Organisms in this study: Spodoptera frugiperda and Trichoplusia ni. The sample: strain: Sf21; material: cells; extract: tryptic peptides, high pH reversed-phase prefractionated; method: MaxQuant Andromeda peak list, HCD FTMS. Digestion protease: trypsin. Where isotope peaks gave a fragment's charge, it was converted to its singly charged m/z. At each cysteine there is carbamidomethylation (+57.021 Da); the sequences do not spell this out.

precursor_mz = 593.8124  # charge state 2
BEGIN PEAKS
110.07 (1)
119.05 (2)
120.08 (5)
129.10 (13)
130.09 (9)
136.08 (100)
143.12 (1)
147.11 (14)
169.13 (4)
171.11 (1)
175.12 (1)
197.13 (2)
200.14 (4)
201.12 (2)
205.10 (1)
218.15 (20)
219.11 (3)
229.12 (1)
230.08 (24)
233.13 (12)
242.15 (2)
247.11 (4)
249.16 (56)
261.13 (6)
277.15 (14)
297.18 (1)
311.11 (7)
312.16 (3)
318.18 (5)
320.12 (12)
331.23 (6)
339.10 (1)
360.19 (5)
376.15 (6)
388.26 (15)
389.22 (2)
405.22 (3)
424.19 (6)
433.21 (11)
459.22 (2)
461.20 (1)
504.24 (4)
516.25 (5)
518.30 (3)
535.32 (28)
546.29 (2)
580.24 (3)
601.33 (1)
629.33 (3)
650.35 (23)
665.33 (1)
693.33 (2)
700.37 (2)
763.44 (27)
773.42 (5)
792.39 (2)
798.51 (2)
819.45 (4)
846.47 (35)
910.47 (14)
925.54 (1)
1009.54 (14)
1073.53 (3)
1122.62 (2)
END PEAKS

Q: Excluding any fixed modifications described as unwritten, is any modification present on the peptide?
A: Yes, the peptide is modified: oxidation on M3.

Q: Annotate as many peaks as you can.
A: 147.11 (y1 +K), 218.15 (y2 +A), 331.23 (y3 +L), 388.26 (y4 +G), 535.32 (y5 +F), 650.35 (y6 +D), 763.44 (y7 +I), 910.47 (y8 +M[+15.9949]), 1073.53 (y9 +Y), 277.15 (b2 +LY), 424.19 (b3 +M[+15.9949]), 129.10 (y1-H2O), 130.09 (y1-NH3), 200.14 (y2-H2O), 201.12 (y2-NH3), 518.30 (y5-NH3), 846.47 (y8-CH4SO), 1009.54 (y9-CH4SO), 360.19 (b3-CH4SO), 792.39 (b7-CH4SO), 249.16 (a2), 143.12 (GL-CO internal), 171.11 (GL internal), 205.10 (FG internal), 229.12 (ID internal), 233.13 (M[+15.9949]I-CO internal), 242.15 (GLA internal), 261.13 (M[+15.9949]I internal), 311.11 (YM[+15.9949] internal), 318.18 (FGL internal), 320.12 (DFG internal), 376.15 (M[+15.9949]ID internal), 389.22 (FGLA internal), 433.21 (IDFG internal), 120.08 (immonium F), 136.08 (immonium Y)

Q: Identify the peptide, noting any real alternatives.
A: LYM[+15.9949]IDFGLAK [almost certain]